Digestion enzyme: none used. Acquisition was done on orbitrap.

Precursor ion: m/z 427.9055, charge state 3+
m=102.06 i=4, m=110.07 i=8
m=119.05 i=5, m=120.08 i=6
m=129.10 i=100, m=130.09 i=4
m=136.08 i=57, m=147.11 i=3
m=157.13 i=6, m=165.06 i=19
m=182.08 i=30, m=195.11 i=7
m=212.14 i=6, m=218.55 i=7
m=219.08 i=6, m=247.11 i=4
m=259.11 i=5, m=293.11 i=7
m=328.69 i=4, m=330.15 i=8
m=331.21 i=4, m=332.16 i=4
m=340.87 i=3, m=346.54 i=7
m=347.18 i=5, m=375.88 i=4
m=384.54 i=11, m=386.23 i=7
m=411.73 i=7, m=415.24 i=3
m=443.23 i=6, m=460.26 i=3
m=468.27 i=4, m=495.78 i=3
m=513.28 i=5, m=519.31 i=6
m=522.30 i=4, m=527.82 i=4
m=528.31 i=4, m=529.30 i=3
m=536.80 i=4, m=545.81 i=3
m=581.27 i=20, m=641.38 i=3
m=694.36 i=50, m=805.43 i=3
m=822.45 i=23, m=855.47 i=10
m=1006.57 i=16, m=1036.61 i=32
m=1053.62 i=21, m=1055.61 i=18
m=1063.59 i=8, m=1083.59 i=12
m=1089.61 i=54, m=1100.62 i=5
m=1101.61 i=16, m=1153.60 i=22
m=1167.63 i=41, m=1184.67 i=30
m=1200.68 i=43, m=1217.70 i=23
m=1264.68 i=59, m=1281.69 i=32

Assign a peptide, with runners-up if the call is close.
#1 KM(ox)AIKLRNEY - 99%

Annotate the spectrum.
102.06 is imm(E), 136.08 is imm(Y), 182.08 is y1, 212.14 is b2-64, 259.11 is b2-17, 293.11 is y2-18, 330.15 is b3-17, 332.16 is M(ox)AI internal, 347.18 is b3, 411.73 is y6(2+), 443.23 is b4-17, 460.26 is b4, 468.27 is y7(2+), 513.28 is LRNE internal, 581.27 is y4, 694.36 is y5, 805.43 is y6-17, 822.45 is y6, 1006.57 is y8, 1083.59 is b9-17, 1089.61 is y9-64, 1100.62 is b9, 1153.60 is y9

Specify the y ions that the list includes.
y1, y4, y5, y6, y7, y8 and y9.

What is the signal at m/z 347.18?
It is b3 at m/z 347.18: the first 3 residues (KMA), charge 1+.